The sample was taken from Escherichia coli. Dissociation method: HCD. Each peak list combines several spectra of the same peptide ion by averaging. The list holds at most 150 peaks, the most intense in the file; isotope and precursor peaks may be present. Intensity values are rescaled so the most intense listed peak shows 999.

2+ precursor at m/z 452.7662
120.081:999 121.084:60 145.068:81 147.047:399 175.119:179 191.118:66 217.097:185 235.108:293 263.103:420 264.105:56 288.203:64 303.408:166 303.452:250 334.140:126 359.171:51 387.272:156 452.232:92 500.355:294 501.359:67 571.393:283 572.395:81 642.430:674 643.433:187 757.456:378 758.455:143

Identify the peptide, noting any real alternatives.
1. FDAALVLR | 99%

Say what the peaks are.
120.08 imm F, 121.08 imm F+i, 175.12 y1, 235.11 a2, 263.10 b2, 264.11 b2+i, 288.20 y2, 334.14 b3, 387.27 y3, 500.36 y4, 501.36 y4+i, 571.39 y5, 572.40 y5+i, 642.43 y6, 643.43 y6+i, 757.46 y7, 758.46 y7+i

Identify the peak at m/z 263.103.
The peak at m/z 263.103 comes from b2, that is, the first 2 residues (FD), charge 1+.